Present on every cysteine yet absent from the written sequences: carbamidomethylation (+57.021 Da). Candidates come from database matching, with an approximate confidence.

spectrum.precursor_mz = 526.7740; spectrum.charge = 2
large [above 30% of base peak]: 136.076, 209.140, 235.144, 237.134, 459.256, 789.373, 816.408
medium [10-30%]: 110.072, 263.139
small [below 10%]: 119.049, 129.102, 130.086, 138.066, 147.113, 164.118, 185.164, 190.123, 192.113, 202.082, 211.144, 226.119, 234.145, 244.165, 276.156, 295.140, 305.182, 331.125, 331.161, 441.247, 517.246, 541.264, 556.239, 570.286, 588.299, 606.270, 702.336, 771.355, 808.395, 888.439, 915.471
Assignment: HVPLTNDEK
Confidence: very high, 98%
Next best: none in contention
PTMs: none; Elemental formula: C45H73N13O16; Error: +3.4 ppm; Bond coverage: 5 of 8; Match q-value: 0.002; From protein: DNA-directed RNA polymerase II RPB5 (BN1205_090710, B9PN94); Neutral mass: 1051.533 Da; Stretches of unproven order: P3-L4, T5-D7
Peaks accounted for:
816.408  y7
209.140  a2
237.134  b2
110.072  H immonium
541.264  int(PLTND)
129.102  y1-H2O
702.336  y6-NH3
606.270  y5
331.125  int(TND)
147.113  y1
276.156  y2
130.086  y1-NH3
915.471  y8

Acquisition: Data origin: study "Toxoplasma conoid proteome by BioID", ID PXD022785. Organism(s): Toxoplasma gondii RH. Conditions of this sample: strain: RH Δku80 TATi; material: tachyzoites; treatment: biotin; dose: 150 µM; time: 24 h; medium: ED1 medium in human foreskin fibroblasts; extract: streptavidin pulldown. Peptides were generated by digestion with trypsin. Measurements were performed with Q Exactive as the instrument.